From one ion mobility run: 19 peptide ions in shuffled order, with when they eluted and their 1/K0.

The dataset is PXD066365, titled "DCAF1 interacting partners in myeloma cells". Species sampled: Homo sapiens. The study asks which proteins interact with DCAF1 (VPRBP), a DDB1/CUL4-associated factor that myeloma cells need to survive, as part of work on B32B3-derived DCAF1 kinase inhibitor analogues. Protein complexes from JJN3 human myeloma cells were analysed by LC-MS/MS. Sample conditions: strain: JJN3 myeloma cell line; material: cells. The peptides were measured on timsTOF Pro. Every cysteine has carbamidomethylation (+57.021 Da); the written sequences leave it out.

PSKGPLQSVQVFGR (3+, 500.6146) RT 64.2 min; 1/K0 = 0.817
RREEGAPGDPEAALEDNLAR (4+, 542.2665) RT 62.7 min; 1/K0 = 0.863
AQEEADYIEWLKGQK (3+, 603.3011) RT 80.8 min; 1/K0 = 0.839
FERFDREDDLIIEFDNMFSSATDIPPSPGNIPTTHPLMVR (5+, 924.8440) RT 110.9 min; 1/K0 = 1.021
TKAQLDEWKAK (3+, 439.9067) RT 33.8 min; 1/K0 = 0.746
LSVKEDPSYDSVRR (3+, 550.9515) RT 42.2 min; 1/K0 = 0.833
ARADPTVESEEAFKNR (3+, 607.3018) RT 42.7 min; 1/K0 = 0.890
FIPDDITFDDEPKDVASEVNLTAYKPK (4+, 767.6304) RT 95.3 min; 1/K0 = 1.004
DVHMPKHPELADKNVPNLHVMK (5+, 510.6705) RT 61.4 min; 1/K0 = 0.806
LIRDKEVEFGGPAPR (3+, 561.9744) RT 47.8 min; 1/K0 = 0.823
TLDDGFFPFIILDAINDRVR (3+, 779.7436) RT 117.1 min; 1/K0 = 0.936
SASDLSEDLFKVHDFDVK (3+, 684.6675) RT 88.6 min; 1/K0 = 0.891
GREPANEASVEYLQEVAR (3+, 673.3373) RT 69.2 min; 1/K0 = 0.843
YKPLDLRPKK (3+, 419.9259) RT 34.1 min; 1/K0 = 0.771
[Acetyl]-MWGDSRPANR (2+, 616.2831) RT 50.1 min; 1/K0 = 0.916
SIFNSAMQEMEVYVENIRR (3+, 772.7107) RT 110.1 min; 1/K0 = 0.989
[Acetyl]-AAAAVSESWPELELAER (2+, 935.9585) RT 106.3 min; 1/K0 = 1.167
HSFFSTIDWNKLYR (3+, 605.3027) RT 90.1 min; 1/K0 = 0.872
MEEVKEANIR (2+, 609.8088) RT 37.3 min; 1/K0 = 0.901